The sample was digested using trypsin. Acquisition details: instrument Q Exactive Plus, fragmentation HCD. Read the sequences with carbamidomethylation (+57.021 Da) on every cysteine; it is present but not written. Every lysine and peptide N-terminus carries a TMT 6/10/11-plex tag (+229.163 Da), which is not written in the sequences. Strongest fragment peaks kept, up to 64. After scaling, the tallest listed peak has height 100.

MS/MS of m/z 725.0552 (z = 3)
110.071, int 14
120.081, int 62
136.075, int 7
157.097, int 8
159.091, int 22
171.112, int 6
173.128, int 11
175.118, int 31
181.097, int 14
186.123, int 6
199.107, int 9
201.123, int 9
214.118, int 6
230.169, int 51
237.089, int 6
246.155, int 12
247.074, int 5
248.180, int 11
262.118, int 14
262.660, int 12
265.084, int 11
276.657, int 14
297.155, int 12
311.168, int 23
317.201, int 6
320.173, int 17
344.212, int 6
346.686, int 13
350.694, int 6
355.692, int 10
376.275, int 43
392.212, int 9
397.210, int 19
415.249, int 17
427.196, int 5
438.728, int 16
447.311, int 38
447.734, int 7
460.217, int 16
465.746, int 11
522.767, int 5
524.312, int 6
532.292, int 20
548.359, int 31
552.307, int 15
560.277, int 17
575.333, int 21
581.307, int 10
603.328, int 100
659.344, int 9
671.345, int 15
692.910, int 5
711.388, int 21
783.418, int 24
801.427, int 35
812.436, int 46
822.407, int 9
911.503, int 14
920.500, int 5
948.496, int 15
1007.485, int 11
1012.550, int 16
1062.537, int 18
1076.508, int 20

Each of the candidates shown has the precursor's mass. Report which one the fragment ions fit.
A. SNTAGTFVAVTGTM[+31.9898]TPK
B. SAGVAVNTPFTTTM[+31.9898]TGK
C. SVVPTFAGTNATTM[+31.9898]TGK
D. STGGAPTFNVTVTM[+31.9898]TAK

D (STGGAPTFNVTVTM[+31.9898]TAK). How many b and y ions match? 4 for A, 2 for B, 2 for C and 13 for D.

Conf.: 0.90
Interpreted peaks:
120.08  imm(F)
171.11  PT-CO internal
173.13  VT-CO internal
181.10  PT-H2O internal
186.12  NV-CO internal
199.11  PT internal
201.12  VT internal
214.12  NV internal
230.17  whole tag
237.09  TM[+31.9898]-CO internal
247.07  TM[+31.9898]-H2O internal
262.12  FN internal
265.08  TM[+31.9898] internal
317.20  b1
376.28  y1
447.31  y2
460.22  PTFN internal
532.29  b4
548.36  y3
575.33  a5
603.33  b5
711.39  y4
783.42  b7-H2O
801.43  b7
812.44  y5
911.50  y6
920.50  a8
948.50  b8
1012.55  y7
1062.54  b9